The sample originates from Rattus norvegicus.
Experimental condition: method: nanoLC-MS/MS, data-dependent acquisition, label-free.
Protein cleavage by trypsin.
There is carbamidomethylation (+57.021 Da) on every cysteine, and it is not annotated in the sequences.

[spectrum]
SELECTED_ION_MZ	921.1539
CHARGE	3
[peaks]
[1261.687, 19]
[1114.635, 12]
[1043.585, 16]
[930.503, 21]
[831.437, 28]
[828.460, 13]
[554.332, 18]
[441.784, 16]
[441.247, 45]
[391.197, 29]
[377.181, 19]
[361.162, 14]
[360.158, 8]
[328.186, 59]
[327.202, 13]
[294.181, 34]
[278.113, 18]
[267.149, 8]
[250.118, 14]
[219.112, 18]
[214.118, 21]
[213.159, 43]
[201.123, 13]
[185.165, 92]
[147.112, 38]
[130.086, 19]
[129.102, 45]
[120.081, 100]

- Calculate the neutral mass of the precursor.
  Multiplying (m/z − 1.00728) by 3 gives a neutral mass of 2760.440 Da.

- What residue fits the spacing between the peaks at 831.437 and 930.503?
  The spacing of 99.066 matches valine (V), whose residue mass is 99.068.

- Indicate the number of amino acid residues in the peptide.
  It has 23 residues.

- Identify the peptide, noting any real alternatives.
  1. IVDLMKQLDEDTVFALVNYIFFK - 0.99

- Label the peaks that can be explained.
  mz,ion
120.081,F immonium
129.102,y1-H2O
130.086,y1-NH3
147.112,y1
185.165,a2
201.123,int(TV)
213.159,b2
214.118,int(VN)
219.112,int(FA)
250.118,int(NY-CO)
278.113,int(NY)
294.181,y2
327.202,int(LVN)
328.186,b3
360.158,int(DLM)
377.181,int(VNY)
391.197,int(NYI)
441.247,y3
554.332,y4
828.460,b7
831.437,y6
930.503,y7
1043.585,y8
1114.635,y9
1261.687,y10

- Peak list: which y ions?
  y1, y2, y3, y4, y6, y7, y8, y9 and y10.

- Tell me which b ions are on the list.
  b2, b3 and b7.

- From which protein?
  Alpha-1-antiproteinase (Serpina1, P17475), residues 187 to 209 (not unique: other genes encoding it, 1).

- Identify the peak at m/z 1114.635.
  m/z 1114.635: y9, the last 9 residues (ALVNYIFFK), charge 1+.